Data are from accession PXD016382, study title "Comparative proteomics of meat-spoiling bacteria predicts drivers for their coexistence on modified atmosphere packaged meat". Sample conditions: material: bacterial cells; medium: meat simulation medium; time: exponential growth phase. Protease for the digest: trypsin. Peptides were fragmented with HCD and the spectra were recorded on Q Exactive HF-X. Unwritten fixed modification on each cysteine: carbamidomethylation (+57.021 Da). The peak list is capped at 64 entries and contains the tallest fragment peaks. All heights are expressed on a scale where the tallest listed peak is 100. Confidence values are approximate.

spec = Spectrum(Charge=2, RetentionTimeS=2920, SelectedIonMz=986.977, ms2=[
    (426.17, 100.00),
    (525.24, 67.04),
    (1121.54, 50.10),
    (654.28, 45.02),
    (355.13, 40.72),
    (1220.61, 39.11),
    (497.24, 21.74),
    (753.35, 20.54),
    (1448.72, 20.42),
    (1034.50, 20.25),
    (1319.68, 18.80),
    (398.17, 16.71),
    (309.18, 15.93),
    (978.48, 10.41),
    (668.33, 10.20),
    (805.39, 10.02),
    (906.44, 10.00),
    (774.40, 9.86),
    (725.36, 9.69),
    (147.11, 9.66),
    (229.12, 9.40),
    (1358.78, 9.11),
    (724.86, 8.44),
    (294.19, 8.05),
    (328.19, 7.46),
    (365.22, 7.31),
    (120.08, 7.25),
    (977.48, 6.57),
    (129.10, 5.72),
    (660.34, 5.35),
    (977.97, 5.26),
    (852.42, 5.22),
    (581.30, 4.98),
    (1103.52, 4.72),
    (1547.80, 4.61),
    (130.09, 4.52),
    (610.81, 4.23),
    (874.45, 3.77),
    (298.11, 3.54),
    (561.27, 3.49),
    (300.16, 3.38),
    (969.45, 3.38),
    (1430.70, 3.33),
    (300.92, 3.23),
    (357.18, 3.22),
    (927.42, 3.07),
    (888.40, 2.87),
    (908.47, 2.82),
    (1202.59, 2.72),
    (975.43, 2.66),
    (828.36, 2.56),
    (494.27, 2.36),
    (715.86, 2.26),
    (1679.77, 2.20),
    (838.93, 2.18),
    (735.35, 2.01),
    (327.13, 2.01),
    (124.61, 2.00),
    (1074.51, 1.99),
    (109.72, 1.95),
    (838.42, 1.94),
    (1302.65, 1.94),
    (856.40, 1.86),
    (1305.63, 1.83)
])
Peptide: [Gln->pyro-Glu]-QDAGAVEVVSGATHSSEAFK, high, 99%
Modifications: cyclisation to pyroglutamate on the N-terminus
Organism: Carnobacterium maltaromaticum
Ions assigned: 120.08 -> Imm-F, 129.10 -> y1-H2O, 130.09 -> y1-NH3, 147.11 -> y1, 229.12 -> internal VE, 294.19 -> y2, 298.11 -> b3, 300.16 -> internal AVE, 327.13 -> a4, 328.19 -> internal VEV, 355.13 -> b4, 365.22 -> y3, 398.17 -> a5, 426.17 -> b5, 494.27 -> y4, 497.24 -> a6, 525.24 -> b6, 561.27 -> y11^2+, 581.30 -> y5, 610.81 -> y12^2+, 654.28 -> b7, 660.34 -> y13^2+, 668.33 -> y6, 715.86 -> y14-H2O^2+, 724.86 -> y14^2+, 725.36 -> a8, 735.35 -> b8-H2O, 753.35 -> b8, 774.40 -> y15^2+, 805.39 -> y7, 838.42 -> y17^2+, 852.42 -> b9, 906.44 -> y8, 977.48 -> y9, 977.97 -> parent-H2O^2+, 978.48 -> parent-H2O^2+ isotope, 1034.50 -> y10, 1103.52 -> y11-H2O, 1121.54 -> y11, 1202.59 -> y12-H2O, 1220.61 -> y12, 1302.65 -> y13-NH3, 1305.63 -> b14, 1319.68 -> y13, 1430.70 -> y14-H2O, 1448.72 -> y14, 1547.80 -> y15, 1679.77 -> b18